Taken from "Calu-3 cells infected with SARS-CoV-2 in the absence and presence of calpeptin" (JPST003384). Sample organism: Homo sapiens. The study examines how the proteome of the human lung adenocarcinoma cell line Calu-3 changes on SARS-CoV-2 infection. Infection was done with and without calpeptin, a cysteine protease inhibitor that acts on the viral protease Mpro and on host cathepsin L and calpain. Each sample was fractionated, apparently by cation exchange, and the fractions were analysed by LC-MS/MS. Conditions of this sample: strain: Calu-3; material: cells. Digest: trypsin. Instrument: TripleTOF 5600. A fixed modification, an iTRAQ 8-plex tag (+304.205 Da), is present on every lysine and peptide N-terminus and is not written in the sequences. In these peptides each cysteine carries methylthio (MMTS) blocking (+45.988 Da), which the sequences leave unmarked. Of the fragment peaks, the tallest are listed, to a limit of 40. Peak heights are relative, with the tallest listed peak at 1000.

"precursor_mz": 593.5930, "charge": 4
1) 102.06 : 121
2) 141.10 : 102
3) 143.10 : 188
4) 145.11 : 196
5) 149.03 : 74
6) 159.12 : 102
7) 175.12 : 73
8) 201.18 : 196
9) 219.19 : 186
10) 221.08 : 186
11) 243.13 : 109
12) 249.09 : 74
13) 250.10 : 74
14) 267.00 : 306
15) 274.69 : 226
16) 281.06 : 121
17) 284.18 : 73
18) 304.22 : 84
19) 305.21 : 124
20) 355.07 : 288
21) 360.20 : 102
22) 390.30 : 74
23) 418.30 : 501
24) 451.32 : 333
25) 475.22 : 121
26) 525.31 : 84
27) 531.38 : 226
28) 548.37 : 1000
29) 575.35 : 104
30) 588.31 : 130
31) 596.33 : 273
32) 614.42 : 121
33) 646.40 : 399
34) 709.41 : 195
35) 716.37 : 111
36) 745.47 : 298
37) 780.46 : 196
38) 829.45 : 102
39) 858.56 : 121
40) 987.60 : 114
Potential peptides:
  YGALALQEIFDGIQPK 0.90
Calculated monoisotopic mass: 2370.3409 Da; Mass error: +0.9 ppm; Intensity explained: 32%; Backbone bonds with an ion: 6 of 15; Observed mass: 2370.343 Da
Peak annotations:
274.69: y_2(2+)
305.21: tag ion
451.32: y_1
525.31: b_2
548.37: y_2
596.33: b_3
709.41: b_4
780.46: b_5